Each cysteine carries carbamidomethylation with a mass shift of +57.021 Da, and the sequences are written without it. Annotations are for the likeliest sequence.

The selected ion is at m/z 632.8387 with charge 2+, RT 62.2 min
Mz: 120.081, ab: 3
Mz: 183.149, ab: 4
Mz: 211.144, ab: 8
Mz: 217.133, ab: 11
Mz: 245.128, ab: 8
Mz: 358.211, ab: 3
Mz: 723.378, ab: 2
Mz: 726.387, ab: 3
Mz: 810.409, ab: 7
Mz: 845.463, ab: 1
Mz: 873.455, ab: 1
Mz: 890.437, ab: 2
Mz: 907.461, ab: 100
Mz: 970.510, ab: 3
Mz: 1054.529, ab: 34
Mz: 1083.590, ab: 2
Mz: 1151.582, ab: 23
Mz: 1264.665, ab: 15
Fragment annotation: y6 at 723.378; y7 +S at 810.409; y8 +P at 907.461; y9 +F at 1054.529; y10 +P at 1151.582; b2 +IP at 211.144; b3 +F at 358.211; b9 at 970.510; b10 +L at 1083.590; y8-NH3 at 890.437; a2 at 183.149; precursor at 1264.665; internal PF-CO at 217.133; internal PF at 245.128; immonium F at 120.081
Sequence: IPFPSGRTNLY [99%]
PTMs: none; Elemental formula: C59H89N15O16; Monoisotopic mass: 1263.6612 Da; Mass error: +1.3 ppm; Intensity explained: 97%; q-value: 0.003; Source protein: N-sulphoglucosamine sulphohydrolase (SGSH, P51688); Residues: 276-286; Residues whose order the peaks leave open: G6-N9

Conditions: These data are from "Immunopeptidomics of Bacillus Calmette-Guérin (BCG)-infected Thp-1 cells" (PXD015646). The experiment did not involve protease digestion of the sample. The instrument used was Orbitrap Fusion Lumos.